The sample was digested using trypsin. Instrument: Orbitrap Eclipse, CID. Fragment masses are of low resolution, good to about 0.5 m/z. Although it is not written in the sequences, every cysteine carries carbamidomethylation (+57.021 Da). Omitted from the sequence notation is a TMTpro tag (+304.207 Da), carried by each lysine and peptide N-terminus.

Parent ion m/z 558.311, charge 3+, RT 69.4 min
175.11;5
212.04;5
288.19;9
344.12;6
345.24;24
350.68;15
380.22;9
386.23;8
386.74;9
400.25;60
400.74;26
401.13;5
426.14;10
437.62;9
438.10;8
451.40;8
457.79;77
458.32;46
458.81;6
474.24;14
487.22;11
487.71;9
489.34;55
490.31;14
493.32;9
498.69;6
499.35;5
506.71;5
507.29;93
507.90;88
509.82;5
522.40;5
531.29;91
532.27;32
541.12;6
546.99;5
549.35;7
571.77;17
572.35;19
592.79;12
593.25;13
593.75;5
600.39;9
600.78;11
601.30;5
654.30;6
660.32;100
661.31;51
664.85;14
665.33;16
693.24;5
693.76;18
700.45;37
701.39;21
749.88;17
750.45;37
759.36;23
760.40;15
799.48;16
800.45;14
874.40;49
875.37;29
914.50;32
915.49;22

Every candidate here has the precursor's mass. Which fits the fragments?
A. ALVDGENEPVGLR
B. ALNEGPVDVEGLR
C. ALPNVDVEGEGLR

Selected: C, ALPNVDVEGEGLR.

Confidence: confident
Assigned peaks:
  175.11 y(1)
  288.19 y(2)
  345.24 y(3)
  474.24 y(4)
  531.29 y(5)
  660.32 y(6)
  759.36 y(7)
  380.22 y(7)++
  874.40 y(8)
  437.62 y(8)++
  487.22 y(9)++
  593.25 y(11)++
  489.34 b(2)
  700.45 b(4)
  799.48 b(5)
  914.50 b(6)
  457.79 b(6)++
  507.29 b(7)++
  571.77 b(8)++
  600.78 b(9)++
  665.33 b(10)++
  749.88 b(12)++
  490.31 b(2) 13C
  532.27 y(5) 13C
  661.31 y(6) 13C
  701.39 b(4) 13C
  760.40 y(7) 13C
  875.37 y(8) 13C
  915.49 b(6) 13C